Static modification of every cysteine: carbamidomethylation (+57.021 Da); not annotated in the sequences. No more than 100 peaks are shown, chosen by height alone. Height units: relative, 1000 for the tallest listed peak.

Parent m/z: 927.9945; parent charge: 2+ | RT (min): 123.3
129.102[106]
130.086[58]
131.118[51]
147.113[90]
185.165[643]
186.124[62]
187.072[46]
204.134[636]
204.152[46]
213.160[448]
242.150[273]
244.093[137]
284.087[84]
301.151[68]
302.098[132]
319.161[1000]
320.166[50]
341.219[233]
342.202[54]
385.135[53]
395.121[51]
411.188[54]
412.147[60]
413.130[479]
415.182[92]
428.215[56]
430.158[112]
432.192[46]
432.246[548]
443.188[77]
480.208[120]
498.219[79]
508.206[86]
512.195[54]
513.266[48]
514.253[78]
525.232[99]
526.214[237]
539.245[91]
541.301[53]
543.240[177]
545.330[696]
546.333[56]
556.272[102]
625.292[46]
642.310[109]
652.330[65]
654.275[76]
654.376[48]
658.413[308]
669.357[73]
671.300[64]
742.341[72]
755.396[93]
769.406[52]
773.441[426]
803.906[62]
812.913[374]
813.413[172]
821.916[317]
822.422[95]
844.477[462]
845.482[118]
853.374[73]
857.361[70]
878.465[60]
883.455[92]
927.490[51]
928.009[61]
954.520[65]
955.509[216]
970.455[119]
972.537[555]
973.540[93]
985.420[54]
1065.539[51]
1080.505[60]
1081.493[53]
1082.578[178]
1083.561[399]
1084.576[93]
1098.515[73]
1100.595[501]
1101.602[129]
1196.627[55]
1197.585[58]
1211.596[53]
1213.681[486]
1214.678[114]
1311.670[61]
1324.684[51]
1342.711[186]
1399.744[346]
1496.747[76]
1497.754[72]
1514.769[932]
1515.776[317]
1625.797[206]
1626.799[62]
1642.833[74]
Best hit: VLQN[+0.9840]GELQQADILIDGK (secure)
Modifications: deamidation on N4
Molecular formula: C80H135N21O29
Calculated mass: 1853.9735 Da
Intensity explained: 79%
Bond coverage: 16 of 16
Source protein: Dihydroorotase (pyrC, P65905)
Protein's organism: Staphylococcus aureus
Neutral mass: 1853.974 Da
Order taken from the database: none
Peak annotations: 319.161 = y3+, 1514.769 = y14+, 545.330 = y5+, 185.165 = a2+, 204.134 = y2+, 972.537 = y9+, 432.246 = y4+, 1100.595 = y10+, 1213.681 = y11+, 844.477 = y8+, 213.160 = b2+, 773.441 = y7+, 1083.561 = y10-NH3+, 812.913 = y15-H2O++, 1399.744 = y13+, 821.916 = y15++, 1515.776 = y14+ 13C, 658.413 = y6+, 242.150 = internal LQ, 341.219 = b3+, 955.509 = y9-NH3+, 1625.797 = y15-NH3+, 1342.711 = y12+, 1082.578 = y10-H2O+, 813.413 = y15-H2O++ 13C, 244.093 = internal QN[+0.9840], 302.098 = internal N[+0.9840]GE, 1101.602 = y10+ 13C, 845.482 = y8+ 13C, 1214.678 = y11+ 13C, 430.158 = internal QN[+0.9840]GE, 642.310 = b6+, 129.102 = y1-H2O+, 822.422 = y15++ 13C, 755.396 = b7+, 973.540 = y9+ 13C, 415.182 = internal N[+0.9840]GEL, 883.455 = b8+, 147.113 = y1+, 284.087 = internal N[+0.9840]GE-H2O, 443.188 = internal QQAD, 1496.747 = y14-H2O+, 1642.833 = y15+, 1497.754 = y14-H2O+ 13C, 301.151 = y3-H2O+, 954.520 = y9-H2O+, 186.124 = y2-H2O+, 1626.799 = y15-NH3+ 13C, 878.465 = y16++, 1197.585 = b11+, 130.086 = y1-NH3+, 428.215 = internal GELQ, 546.333 = y5+ 13C, 342.202 = internal DIL, 320.166 = y3+ 13C, 513.266 = b5+, 187.072 = internal GE

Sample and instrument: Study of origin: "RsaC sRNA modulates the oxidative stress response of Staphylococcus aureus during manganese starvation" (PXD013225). Biological source: Staphylococcus aureus. The study examines how the atypical small RNA RsaC of Staphylococcus aureus controls the oxidative stress response, manganese import and nutritional immunity. Label-free proteomics compared cytoplasmic proteins of tested strains grown for 6 h in BHI or in manganese-depleted (chelex-treated) BHI with or without added MnCl2. Conditions of this sample: material: cytoplasmic proteins; method: label-free nanoLC-MS/MS. The peptides come from proteins digested with trypsin.